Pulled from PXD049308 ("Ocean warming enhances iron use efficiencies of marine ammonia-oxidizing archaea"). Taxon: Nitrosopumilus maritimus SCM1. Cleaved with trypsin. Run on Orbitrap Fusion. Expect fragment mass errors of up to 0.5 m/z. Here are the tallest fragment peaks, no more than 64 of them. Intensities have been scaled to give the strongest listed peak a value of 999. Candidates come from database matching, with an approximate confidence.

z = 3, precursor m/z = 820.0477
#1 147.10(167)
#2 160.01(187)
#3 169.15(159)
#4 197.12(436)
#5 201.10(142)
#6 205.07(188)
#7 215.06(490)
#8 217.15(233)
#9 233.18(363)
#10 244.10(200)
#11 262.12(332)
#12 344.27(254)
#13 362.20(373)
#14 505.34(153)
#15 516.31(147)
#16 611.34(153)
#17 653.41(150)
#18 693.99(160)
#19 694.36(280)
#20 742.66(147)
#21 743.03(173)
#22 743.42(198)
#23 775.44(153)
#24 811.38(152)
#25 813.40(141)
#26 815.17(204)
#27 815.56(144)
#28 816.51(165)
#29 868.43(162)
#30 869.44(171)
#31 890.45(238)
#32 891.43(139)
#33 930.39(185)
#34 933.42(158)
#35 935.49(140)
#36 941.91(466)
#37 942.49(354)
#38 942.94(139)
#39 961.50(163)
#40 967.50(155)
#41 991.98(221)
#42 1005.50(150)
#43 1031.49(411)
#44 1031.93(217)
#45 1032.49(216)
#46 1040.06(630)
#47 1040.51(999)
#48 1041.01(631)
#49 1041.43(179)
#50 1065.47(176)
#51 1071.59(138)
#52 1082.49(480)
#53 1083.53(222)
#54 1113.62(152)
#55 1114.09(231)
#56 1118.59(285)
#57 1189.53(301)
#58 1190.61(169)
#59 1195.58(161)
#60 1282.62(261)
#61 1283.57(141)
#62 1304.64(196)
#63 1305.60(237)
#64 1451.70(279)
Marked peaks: 147.10: y1 +K | 262.12: y2 +D | 505.34: y4 +KD | 815.56: y6 +YF | 930.39: y7 +D | 1031.49: y8 +T | 1118.59: y9 +S | 1189.53: y10 +A | 1304.64: y11 +D | 1451.70: y12 +F | 811.38: y14^2+ +GL | 868.43: y15^2+ +N | 941.91: y16^2+ +F | 1040.06: y18^2+ +PV | 693.99: y18^3+ | 1113.62: y19^2+ +F | 743.03: y19^3+ | 233.18: b2 +MT | 215.06: b2-H2O | 205.07: a2 | 362.20: b3-H2O or b6^2+ | 516.31: y8^2+ or y13-H2O^3+ | 1190.61: y10 isotope
Hits:
#1 MTFPVFNGLFDASTDYFKDDK (99%)
Formula: C114H160N24O35S; Theoretical neutral mass: 2457.1199 Da; Mass error: +0.6 ppm; Explained intensity: 39%; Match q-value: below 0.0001; Protein: Uncharacterized protein (Nmar_0269, A9A337)